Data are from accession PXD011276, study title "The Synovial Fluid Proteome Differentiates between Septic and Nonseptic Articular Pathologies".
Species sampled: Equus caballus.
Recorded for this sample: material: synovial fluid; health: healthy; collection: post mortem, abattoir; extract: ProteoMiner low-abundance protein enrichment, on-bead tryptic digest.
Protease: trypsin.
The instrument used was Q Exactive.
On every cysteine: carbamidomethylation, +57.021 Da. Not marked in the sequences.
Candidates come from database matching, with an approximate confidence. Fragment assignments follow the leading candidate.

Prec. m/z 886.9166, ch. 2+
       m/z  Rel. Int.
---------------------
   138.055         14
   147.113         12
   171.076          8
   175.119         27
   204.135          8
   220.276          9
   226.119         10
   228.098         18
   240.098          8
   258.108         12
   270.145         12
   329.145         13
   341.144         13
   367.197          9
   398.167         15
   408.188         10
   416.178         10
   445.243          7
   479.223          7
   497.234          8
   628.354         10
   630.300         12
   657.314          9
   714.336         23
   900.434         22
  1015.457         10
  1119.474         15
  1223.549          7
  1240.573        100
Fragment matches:
175.119 y1+ +R
657.314 y5+
714.336 y6+ +G
900.434 y8+ +SV
1015.457 y9+ +D
1240.573 y11+ +PQ
1223.549 y11-NH3+
171.076 b2-H2O+
258.108 b3-H2O+
329.145 b4-H2O+
416.178 b5-H2O+
226.119 internal PQ
341.144 internal PQD
Assignment: TSSASVPQDSVGPQCPR
Assignment confidence: very likely, 90%
Modifications: only the fixed ones | Formula: C71H117N23O28S | Monoisotopic mass: 1771.8159 Da | Precursor mass error: +1.5 ppm | Cleavages seen: 6 of 16 | Source protein: Paxillin (PXN, A0A3Q2ICH4) | Protein's organism: Equus caballus | Measured neutral mass: 1771.819 Da